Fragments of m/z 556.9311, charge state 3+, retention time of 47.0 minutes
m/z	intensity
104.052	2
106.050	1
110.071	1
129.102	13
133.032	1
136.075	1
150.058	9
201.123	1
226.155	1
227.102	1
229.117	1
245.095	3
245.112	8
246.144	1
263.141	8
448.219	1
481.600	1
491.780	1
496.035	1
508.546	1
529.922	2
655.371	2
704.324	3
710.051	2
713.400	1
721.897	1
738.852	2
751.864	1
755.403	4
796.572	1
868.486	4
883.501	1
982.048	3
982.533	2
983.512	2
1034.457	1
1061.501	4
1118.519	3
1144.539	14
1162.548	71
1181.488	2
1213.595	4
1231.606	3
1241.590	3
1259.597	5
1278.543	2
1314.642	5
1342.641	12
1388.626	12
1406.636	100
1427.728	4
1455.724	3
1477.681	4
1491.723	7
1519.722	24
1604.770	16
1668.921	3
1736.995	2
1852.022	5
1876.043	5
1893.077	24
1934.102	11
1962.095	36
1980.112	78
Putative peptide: KPMSQMRMATPM[+15.9949]LM
Confidence in the match: probable, 90%
PTMs: oxidation on M12
Elemental formula: C68H121N19O19S5
Calculated monoisotopic mass: 1667.7690 Da
Intensity explained: 51%
Backbone bonds with an ion: 6 of 13
Precursor neutral mass: 1667.771 Da
Order taken from the database: K1-P2, M3-A9
Fragment ions: 104.052 (Imm-M), 150.058 (y1+), 226.155 (b2+), 245.095 (PM[+15.9949] internal), 263.141 (y2+), 1061.501 (b9+), 1144.539 (b10-H2O+), 1162.548 (b10+), 1231.606 (a11+), 1241.590 (b11-H2O+), 1259.597 (b11+), 1342.641 (b12-CH4SO+), 1388.626 (b12-H2O+), 1406.636 (b12+), 1455.724 (b13-CH4SO+), 1491.723 (a13+), 1519.722 (b13+)

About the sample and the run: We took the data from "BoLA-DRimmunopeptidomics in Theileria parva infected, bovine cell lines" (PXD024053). Sample: Bos taurus. Immunopeptidomics of Theileria parva-infected bovine lymphocyte cell lines with defined BoLA genotypes, to identify parasite peptides presented by BoLA-I and BoLA-DR as candidate T-cell antigens. These runs hold BoLA-DR (ILA-21) eluted peptides from individual cell lines, split into pooled odd and even HPLC fractions. The spectra come from peptides that were not subjected to protease digestion.